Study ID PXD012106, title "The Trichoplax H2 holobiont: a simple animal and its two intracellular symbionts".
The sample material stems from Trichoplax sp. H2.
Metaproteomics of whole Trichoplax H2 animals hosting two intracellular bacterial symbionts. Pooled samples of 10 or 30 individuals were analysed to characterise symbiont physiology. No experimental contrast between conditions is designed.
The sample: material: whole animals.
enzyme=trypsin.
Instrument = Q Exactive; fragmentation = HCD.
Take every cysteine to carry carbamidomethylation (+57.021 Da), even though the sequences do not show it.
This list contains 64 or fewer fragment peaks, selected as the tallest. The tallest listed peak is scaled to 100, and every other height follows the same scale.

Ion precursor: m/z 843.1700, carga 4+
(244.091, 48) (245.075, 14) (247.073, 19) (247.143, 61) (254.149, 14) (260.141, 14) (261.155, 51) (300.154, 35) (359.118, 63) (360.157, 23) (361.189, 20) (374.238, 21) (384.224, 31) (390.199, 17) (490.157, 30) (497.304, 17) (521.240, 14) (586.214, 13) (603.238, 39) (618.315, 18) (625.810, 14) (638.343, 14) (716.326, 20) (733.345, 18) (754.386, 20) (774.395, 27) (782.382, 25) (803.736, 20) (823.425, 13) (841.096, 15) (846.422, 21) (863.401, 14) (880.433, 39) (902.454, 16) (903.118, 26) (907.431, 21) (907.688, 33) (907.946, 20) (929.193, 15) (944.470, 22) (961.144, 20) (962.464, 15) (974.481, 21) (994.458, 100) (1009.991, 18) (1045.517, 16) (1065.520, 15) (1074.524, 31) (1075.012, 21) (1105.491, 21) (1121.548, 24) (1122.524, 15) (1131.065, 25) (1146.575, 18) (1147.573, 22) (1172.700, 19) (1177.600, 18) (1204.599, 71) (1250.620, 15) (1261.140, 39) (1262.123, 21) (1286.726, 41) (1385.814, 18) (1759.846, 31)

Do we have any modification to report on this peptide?
No reportable modification.

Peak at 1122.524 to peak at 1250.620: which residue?
The match is lysine (K): gap 128.096, residue mass 128.095.

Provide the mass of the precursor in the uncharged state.
3368.651 Da, found by subtracting 1.00728 from the m/z and multiplying the difference by 4.

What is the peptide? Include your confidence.
FVNEDMLIFIEMKPDTPVKQPDMNYINK [firm, 99%]

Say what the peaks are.
  261.155 y(2)+
  374.238 y(3)+
  782.382 y(6)+
  994.458 y(8)+
  1122.524 y(9)+
  1250.620 y(10)+
  625.810 y(10)++
  774.395 y(13)++
  1759.846 y(15)+
  880.433 y(15)++
  944.470 y(16)++
  1009.991 y(17)++
  1074.524 y(18)++
  1131.065 y(19)++
  754.386 y(19)+++
  1204.599 y(20)++
  1261.140 y(21)++
  841.096 y(21)+++
  247.143 b(2)+
  361.189 b(3)+
  962.464 b(8)+
  1105.491 y(9)-NH3+
  1065.520 y(18)-H2O++
  244.091 internal-NE
  245.075 internal-ED
  247.073 internal-DM
  260.141 internal-MK
  359.118 internal-NED
  360.157 internal-DML
  390.199 internal-FIE
  490.157 internal-NEDM
  521.240 internal-FIEM

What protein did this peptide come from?
GP-PDE domain-containing protein (TRIADDRAFT_56748, B3RWH2, Trichoplax adhaerens), residues 158 to 185.